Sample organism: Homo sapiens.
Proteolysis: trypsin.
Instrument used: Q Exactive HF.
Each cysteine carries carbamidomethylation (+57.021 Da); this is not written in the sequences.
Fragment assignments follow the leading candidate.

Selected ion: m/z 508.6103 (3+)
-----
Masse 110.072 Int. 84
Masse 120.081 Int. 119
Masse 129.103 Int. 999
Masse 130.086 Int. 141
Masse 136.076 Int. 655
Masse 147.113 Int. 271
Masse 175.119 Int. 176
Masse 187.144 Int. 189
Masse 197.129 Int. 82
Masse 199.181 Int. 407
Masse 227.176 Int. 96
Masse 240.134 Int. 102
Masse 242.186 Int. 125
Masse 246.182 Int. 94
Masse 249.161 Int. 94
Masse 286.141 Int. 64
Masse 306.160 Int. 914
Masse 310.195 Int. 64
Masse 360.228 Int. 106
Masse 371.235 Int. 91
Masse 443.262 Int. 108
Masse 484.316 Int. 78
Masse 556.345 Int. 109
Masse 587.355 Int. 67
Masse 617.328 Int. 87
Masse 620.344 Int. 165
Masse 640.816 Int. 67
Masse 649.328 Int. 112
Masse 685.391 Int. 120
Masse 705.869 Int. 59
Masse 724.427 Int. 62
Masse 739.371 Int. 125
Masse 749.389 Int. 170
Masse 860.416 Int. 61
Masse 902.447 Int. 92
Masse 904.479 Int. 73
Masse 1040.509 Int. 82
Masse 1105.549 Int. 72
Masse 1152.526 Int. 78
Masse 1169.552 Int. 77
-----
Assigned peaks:
147.11  y1 +K
246.18  y2 +V
360.23  y3 +N
620.34  y5 +LM[Oxidation]
749.39  y6 +E
1040.51  y8 +YQ
1169.55  y9 +E
649.33  y10²⁺ +K
705.87  y11²⁺ +L
227.18  b2 +LL
484.32  b4 +KE
904.48  b7 +YQE
129.10  y1-H2O
130.09  y1-NH3
443.26  y4-CH4SO
556.35  y5-CH4SO
685.39  y6-CH4SO
860.42  y7-NH3
1105.55  y9-CH4SO
1152.53  y9-NH3
617.33  y10-CH4SO²⁺
640.82  y10-NH3²⁺
199.18  a2
242.19  LK internal
136.08  imm(Y)
Rank 1: LLKEYQELM[Oxidation]NVK
Chance of being right: 99%
Alternative assignments: nothing close
Modified residues: oxidation on M9; Elemental formula: C68H114N16O21S; Precursor mass error: +1.7 ppm; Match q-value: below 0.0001; Measured neutral mass: 1522.809 Da; Order not shown by the fragments: Y5-Q6, L8-M9